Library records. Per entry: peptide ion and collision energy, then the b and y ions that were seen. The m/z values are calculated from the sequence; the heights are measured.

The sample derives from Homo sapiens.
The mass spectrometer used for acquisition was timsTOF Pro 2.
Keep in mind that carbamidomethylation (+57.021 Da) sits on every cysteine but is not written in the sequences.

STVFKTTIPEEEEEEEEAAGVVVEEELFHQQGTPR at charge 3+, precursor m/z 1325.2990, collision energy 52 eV
563.319; 999 "b5"
735.852; 827 "y12^2+"
823.417; 780 "y7"
878.498; 656 "b8"
664.366; 359 "b6"
1548.699; 359 "y27^2+"
558.299; 187 "y5"

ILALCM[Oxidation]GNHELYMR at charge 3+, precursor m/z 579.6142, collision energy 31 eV
469.223; 999 "y3"
583.758; 895 "y9^2+"
306.159; 804 "y2"
582.307; 753 "y4"
848.408; 675 "y6"
755.834; 649 "y12^2+"
720.315; 610 "y11^2+"
711.349; 428 "y5"
1326.539; 402 "y10"
663.773; 389 "y10^2+"
812.376; 376 "y13^2+"
227.175; 285 "b2"
962.451; 285 "y7"
510.240; 130 "y8^2+"
1019.473; 130 "y8"
1155.529; 130 "b10"

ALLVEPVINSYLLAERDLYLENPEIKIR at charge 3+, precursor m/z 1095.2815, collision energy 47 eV
397.281; 999 "b4"
1379.760; 893 "y23^2+"
1281.700; 723 "y21^2+"
529.382; 659 "y4"
930.005; 648 "y15^2+"
1043.089; 542 "y17^2+"
298.213; 531 "b3"
1550.358; 478 "y26^2+"
185.128; 457 "b2"
378.242; 404 "y6^2+"
1444.282; 340 "y24^2+"
526.324; 330 "b5"
722.445; 308 "b7"
755.477; 244 "y6"
1225.158; 244 "y20^2+"
1493.816; 234 "y25^2+"
998.563; 117 "y8"
416.298; 106 "y3"
1387.794; 106 "y11"

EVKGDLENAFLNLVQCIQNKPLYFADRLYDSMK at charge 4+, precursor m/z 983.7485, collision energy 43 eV
1195.585; 999 "y19^2+"
1415.225; 850 "y23^2+"
529.262; 701 "b5"
365.185; 670 "y3"
1358.683; 648 "y22^2+"
1131.556; 617 "y18^2+"
1216.621; 584 "b11"
873.948; 563 "y14^2+"
722.378; 531 "b13^2+"
1093.549; 510 "b19^2+"
549.766; 500 "y9^2+"
456.734; 404 "y7^2+"
357.213; 393 "b3"
665.836; 319 "b12^2+"
1157.597; 298 "b20^2+"
1245.593; 298 "y10"
414.235; 287 "b4"
1443.748; 287 "b13"
1581.299; 287 "y26^2+"
278.153; 255 "y2"
956.468; 255 "b9"
642.346; 234 "b6"
1051.541; 234 "y17^2+"
756.360; 223 "y6"
1245.119; 223 "y20^2+"
1103.537; 159 "b10"
1330.664; 106 "b12"

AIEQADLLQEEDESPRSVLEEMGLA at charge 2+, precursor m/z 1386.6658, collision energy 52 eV
741.378; 999 "b7"
314.171; 896 "b3"
854.462; 827 "b8"
1571.707; 534 "b14"
442.230; 448 "b4"
1288.657; 448 "y12"
1201.625; 344 "y11"
1240.606; 241 "b11"
520.244; 172 "y5"
762.370; 172 "y7"
1355.633; 172 "b12"
1417.699; 172 "y13"

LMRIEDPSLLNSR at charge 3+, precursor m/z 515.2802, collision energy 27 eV
602.362; 999 "y5"
401.233; 822 "b3"
489.278; 806 "y4"
393.727; 758 "y7^2+"
758.387; 758 "b6"
901.474; 451 "y8"
942.471; 451 "b8"
786.447; 435 "y7"
376.194; 419 "y3"
643.360; 419 "b5"
689.394; 354 "y6"
855.439; 354 "b7"
1055.555; 210 "b9"

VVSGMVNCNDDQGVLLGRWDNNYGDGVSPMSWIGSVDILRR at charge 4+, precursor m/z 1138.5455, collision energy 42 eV
1168.576; 999 "y21^2+"
573.307; 931 "b6"
1165.536; 931 "b21^2+"
474.238; 863 "b5"
687.349; 863 "b7"
1226.090; 694 "y22^2+"
279.198; 406 "y4^2+"
886.977; 406 "y16^2+"
444.304; 372 "y3"
847.380; 186 "b8"
915.537; 169 "y8"
1680.849; 169 "y30^2+"

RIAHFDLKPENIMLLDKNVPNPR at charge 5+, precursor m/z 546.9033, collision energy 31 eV
483.267; 999 "y4"
740.384; 860 "b6"
696.379; 845 "y6"
478.288; 799 "b4"
939.501; 753 "y8"
661.354; 738 "b11^2+"
526.796; 553 "y9^2+"
839.958; 415 "b14^2+"
427.238; 384 "b7^2+"
470.254; 369 "y8^2+"
582.336; 215 "y5"
1165.669; 169 "y10"

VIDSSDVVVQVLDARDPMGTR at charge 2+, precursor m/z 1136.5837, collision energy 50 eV
716.346; 999 "b7"
903.447; 976 "y8"
617.278; 590 "b6"
561.281; 568 "y5"
1042.542; 454 "b10"

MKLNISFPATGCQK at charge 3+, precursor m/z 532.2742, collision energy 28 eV
344.197; 999 "b6^2+"
373.227; 969 "b3"
761.361; 924 "y7"
687.386; 910 "b6"
593.271; 701 "y5"
454.718; 626 "y8^2+"
260.143; 611 "b2"
664.308; 611 "y6"
435.202; 477 "y3"
834.454; 358 "b7"
487.270; 343 "b4"
492.223; 343 "y4"
381.184; 328 "y7^2+"
600.354; 313 "b5"
466.257; 298 "b8^2+"
275.171; 209 "y2"
1002.544; 149 "b9"